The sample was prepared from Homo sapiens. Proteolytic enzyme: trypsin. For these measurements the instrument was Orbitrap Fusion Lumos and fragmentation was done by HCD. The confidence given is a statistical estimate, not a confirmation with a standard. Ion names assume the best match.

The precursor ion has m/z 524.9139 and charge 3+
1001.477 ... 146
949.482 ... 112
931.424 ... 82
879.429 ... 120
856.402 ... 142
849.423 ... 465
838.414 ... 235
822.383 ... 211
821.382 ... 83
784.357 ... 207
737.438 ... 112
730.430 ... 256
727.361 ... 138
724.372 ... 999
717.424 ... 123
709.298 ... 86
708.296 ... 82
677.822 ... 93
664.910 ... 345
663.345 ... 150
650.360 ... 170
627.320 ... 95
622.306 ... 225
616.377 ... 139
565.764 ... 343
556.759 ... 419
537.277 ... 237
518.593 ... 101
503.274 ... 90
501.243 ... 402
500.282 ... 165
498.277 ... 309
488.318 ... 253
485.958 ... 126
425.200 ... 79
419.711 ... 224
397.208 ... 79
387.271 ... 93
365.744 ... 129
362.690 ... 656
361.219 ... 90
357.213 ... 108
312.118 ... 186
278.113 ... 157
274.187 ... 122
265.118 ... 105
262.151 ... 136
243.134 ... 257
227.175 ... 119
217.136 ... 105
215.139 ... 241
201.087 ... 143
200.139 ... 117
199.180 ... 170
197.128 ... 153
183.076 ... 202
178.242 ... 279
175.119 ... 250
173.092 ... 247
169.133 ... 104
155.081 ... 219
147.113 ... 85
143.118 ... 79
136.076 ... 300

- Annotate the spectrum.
  y1 +R: 175.119
y2 +S: 262.151
y3 +V: 361.219
y4 +H: 498.277
y5 +E: 627.320
y6 +P: 724.372
y6(2+): 362.690
y7 +N: 838.414
y7(2+): 419.711
y8 +Y: 1001.477
y8(2+): 501.243
y9(2+) +E: 565.764
y10(2+) +L: 622.306
b2 +EA: 201.087
y7-NH3: 821.382
y9-H2O(2+): 556.759
y11-H2O(2+): 677.822
b2-H2O: 183.076
b3-H2O: 312.118
b4-H2O: 425.200
a2: 173.092
EL-CO internal: 215.139
EL internal: 243.134
YN internal: 278.113
imm. Y: 136.076

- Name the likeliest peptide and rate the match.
    EAELEYNPEHVSR - 0.99

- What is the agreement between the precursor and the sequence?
  Referenced to the computed m/z of 524.9145, the error is -1.1 ppm.

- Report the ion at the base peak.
  The signal at m/z 724.372 is annotated y6: the last 6 residues (PEHVSR), charge 1+.

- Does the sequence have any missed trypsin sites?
  None were missed.

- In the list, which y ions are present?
  y1, y2, y3, y4, y5, y6, y7, y8, y9 and y10.